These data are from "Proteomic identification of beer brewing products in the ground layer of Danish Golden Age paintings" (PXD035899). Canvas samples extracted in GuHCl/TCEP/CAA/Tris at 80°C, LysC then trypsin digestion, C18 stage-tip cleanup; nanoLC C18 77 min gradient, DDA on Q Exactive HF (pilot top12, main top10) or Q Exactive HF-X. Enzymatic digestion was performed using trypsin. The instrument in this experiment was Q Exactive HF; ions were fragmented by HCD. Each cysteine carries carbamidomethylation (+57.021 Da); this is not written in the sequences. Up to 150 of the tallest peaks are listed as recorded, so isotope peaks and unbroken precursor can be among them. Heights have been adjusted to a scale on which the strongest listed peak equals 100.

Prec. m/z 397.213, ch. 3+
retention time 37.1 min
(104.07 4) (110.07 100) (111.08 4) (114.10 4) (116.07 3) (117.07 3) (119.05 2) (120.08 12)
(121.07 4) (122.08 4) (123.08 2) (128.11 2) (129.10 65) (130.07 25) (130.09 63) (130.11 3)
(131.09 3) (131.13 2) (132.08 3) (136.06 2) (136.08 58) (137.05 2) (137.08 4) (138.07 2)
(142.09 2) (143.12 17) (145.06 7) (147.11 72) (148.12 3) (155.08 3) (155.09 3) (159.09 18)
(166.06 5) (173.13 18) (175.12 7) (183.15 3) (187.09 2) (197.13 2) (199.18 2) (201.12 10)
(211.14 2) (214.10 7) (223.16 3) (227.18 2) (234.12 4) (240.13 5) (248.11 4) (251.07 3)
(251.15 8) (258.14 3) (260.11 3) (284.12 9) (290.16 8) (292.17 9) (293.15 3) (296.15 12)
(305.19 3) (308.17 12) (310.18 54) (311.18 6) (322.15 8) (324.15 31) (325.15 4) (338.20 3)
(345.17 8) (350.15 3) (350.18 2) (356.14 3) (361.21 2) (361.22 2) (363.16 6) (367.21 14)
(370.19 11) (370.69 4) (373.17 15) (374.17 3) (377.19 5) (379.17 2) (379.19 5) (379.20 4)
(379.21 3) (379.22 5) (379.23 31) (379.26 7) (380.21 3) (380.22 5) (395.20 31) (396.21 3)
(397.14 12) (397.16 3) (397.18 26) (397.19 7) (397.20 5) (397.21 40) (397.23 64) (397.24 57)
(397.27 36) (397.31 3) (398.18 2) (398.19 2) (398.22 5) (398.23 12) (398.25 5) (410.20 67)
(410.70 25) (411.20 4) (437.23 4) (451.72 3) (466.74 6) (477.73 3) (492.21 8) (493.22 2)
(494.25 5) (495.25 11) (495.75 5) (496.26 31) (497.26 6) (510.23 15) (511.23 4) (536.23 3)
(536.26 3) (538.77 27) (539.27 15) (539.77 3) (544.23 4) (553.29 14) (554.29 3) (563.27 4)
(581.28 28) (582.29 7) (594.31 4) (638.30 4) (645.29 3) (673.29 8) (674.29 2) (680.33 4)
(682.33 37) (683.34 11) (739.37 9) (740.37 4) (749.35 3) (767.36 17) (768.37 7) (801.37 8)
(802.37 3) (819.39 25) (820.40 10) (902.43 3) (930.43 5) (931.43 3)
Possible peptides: {"ISGIHWWYK": "99%"}
Backbone bonds with an ion: 8 of 8
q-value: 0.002
Precursor neutral mass: 1188.617 Da
Order taken from the database: none
Identified fragments: 110.07 [imm H], 147.11 [y1], 410.20 [y5^2+], 129.10 [y1-18], 130.09 [y1-17], 136.08 [imm Y], 310.18 [y2], 397.21 [precursor^3+], 682.33 [y4], 496.26 [y3], 395.20 [int SGIH], 324.15 [int HW], 538.77 [y8^2+], 410.70 [y5^2+ 13C], 819.39 [y5], 173.13 [a2], 159.09 [imm W], 373.17 [int WW], 510.23 [int HWW], 539.27 [y8^2+ 13C], 296.15 [int HW-28], 308.17 [int GIH], 495.25 [y7^2+], 683.34 [y4 13C], 820.40 [y5 13C], 201.12 [b2], 292.17 [y2-18], 251.15 [int IH], 673.29 [int HWWY], 345.17 [int WW-28], 322.15 [int WY-28], 145.06 [int SG], 466.74 [y6^2+], 311.18 [y2 13C], 497.26 [y3 13C], 494.25 [int GIHW], 495.75 [y7^2+ 13C], 240.13 [b3-18], 411.20 [y5^2+ 13C2], 511.23 [int HWW 13C], 111.08 [imm H 13C], 325.15 [int HW 13C], 437.23 [int IHW], 137.08 [imm Y 13C], 293.15 [y2-17], 117.07 [int SG-28], 130.11 [y1-18 13C], 396.21 [int SGIH 13C], 131.09 [y1-17 13C], 223.16 [int IH-28], 148.12 [y1 13C], 350.15 [int WY], 539.77 [y8^2+ 13C2], 536.23 [int WWY], 374.17 [int WW 13C], 258.14 [b3], 674.29 [int HWWY 13C]